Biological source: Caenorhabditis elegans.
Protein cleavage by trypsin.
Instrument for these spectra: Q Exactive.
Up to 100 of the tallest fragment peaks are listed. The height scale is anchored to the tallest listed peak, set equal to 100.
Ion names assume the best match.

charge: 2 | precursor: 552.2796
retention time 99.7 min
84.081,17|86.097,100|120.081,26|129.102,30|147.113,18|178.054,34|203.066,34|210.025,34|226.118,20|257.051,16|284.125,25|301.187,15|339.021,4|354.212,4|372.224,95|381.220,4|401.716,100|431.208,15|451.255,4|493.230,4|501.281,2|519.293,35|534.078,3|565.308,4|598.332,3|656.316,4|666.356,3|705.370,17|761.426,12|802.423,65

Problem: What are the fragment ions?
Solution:
y1	147.113
y3	372.224
y4	519.293
y5	705.370
y6	802.423
y6^2+	401.716
b2	203.066
y1-18	129.102
y3-18	354.212
y4-18	501.281
b3-18	284.125
int PQ	226.118
int PWF	431.208
int PWFPQ	656.316
Imm-K-17	84.081
Imm-F	120.081

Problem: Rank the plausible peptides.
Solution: DSVPWFPQK, 99%

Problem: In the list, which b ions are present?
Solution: b2.